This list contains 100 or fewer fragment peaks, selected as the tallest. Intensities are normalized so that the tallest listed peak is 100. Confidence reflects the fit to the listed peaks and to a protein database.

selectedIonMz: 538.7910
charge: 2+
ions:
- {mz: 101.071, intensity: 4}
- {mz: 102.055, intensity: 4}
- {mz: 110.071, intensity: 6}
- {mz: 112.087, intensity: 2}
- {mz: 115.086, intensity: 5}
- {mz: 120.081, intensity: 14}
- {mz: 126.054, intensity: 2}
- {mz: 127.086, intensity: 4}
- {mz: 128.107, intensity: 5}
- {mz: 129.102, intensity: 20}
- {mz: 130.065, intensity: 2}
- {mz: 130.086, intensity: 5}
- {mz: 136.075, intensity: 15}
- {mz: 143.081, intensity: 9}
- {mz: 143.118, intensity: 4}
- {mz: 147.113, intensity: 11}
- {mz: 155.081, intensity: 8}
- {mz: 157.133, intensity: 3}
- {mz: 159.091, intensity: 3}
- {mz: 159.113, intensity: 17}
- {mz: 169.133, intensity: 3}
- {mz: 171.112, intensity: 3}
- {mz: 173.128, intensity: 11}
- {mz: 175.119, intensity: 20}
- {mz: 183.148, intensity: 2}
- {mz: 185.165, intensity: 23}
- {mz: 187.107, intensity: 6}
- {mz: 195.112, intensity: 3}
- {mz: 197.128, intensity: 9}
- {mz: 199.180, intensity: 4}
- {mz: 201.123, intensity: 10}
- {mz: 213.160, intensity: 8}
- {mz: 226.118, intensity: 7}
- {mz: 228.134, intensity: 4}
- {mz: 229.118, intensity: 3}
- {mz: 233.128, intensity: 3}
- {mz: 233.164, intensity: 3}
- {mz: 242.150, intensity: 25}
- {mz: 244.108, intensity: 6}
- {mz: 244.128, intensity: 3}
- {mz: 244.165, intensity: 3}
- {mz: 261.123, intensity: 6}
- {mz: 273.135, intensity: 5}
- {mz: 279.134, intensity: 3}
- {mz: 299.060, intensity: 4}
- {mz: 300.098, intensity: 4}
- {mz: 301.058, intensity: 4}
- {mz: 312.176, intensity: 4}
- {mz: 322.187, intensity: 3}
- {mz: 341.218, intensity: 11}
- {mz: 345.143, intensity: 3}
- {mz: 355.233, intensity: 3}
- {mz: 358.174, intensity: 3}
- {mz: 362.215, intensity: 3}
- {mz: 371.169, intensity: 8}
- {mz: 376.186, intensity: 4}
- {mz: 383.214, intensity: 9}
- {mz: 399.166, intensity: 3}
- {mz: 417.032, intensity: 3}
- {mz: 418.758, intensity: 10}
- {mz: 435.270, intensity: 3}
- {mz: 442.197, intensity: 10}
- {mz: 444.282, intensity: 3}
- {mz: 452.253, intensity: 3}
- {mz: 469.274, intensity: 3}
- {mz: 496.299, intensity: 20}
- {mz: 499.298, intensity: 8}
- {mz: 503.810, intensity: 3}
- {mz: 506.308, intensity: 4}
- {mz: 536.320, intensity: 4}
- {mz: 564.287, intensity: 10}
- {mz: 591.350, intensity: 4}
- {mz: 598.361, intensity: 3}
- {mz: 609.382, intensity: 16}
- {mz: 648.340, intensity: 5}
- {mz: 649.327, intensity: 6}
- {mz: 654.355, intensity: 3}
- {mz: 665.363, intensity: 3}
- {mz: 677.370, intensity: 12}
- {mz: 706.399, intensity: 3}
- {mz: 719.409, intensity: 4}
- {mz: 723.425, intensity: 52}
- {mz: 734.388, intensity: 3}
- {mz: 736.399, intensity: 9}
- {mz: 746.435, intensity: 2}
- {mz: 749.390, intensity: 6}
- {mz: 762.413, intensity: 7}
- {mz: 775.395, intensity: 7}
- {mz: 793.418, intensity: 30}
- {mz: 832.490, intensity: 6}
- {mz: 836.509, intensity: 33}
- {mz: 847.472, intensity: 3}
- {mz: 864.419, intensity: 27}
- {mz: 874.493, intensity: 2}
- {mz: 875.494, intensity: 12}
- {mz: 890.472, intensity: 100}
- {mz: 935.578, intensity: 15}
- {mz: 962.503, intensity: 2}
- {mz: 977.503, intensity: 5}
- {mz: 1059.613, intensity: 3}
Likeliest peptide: VLDNEALFR (fairly high)
PTMs: none
Monoisotopic mass: 1075.5662 Da
Bond coverage: 7 of 8
Precursor neutral mass: 1075.567 Da
Residues whose order the peaks leave open: N4-E5
Annotated peaks:
  864.42 y7
  185.17 a2
  175.12 y1
  120.08 F immonium
  213.16 b2
  749.39 y6
  977.50 y8
  506.31 y4
  102.06 E immonium
  322.19 y2
  435.27 y3
  112.09 R-NH3 immonium
Likely also present: SVPGAETFLR [z=2] - b2 187.11, y4 536.32, y5 665.36, y6 736.40, y7 793.42, y8 890.47

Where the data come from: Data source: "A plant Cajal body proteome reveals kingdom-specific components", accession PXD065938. Organism(s): Nicotiana benthamiana. Sample conditions: material: leaf nuclear fractions and isolated Cajal bodies; extract: fluorescence-activated sorted nuclei and particles, crosslink reversed; method: label-free, Orbitrap Exploris 480, top20 HCD; pooled peak list. The protease used was trypsin. Note that fragments of known charge are reported as if singly charged.